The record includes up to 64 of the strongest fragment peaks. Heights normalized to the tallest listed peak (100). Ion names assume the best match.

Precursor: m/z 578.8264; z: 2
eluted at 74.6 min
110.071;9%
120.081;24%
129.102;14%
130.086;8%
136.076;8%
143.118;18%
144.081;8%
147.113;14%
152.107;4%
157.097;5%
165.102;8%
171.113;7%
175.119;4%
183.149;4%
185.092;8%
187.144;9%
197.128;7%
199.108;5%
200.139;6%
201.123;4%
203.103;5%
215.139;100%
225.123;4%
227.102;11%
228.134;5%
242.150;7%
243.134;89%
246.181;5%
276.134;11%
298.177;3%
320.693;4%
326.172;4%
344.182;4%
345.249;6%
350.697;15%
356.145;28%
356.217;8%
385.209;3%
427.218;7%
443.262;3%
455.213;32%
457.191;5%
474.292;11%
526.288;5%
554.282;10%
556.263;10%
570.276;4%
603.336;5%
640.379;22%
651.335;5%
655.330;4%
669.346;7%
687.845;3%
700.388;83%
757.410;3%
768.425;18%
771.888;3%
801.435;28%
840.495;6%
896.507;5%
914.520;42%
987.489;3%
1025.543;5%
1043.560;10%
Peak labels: 147.11 = y1 +K; 246.18 = y2 +V; 345.25 = y3 +V; 474.29 = y4 +E; 603.34 = y5 +E; 700.39 = y6 +P; 350.70 = y6(2+); 801.44 = y7 +T; 914.52 = y8 +L; 1043.56 = y9 +E; 243.13 = b2 +LE; 356.22 = b3 +L; 129.10 = y1-H2O; 130.09 = y1-NH3; 896.51 = y8-H2O; 1025.54 = y9-H2O; 225.12 = b2-H2O; 215.14 = a2; 171.11 = int. TP-CO; 199.11 = int. TP; 227.10 = int. PE; 326.17 = int. ELT-H2O; 344.18 = int. ELT; 356.15 = int. PEE; 455.21 = int. PEEV; 457.19 = int. TPEE; 554.28 = int. PEEVV
Sequence: LELTPEEVVK
Confidence: high, 99%
Chemical formula: C52H89N11O18 | Precursor mass error: -0.4 ppm | Bonds covered: 9 of 9 | From protein: Retinal guanylyl cyclase 1 (GUCY2D, P55203) | Precursor neutral mass: 1155.638 Da | Specificity: one end was not made by the enzyme | Order not shown by the fragments: none

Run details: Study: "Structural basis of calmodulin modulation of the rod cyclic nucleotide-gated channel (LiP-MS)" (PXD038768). The biological material was derived from Bos taurus. Rod outer segments in LiP buffer, calmodulin titration, 5 min proteinase K or water, boiled, deoxycholate, TCEP/iodoacetamide, trypsin/Lys-C, C18 cleanup; Easy-nLC 1200 C18 120 min gradient, Orbitrap Exploris 480, 41-window DIA; pooled DDA for library. The digest was prepared with trypsin. Spectra from Orbitrap Exploris 480, fragmentation method HCD.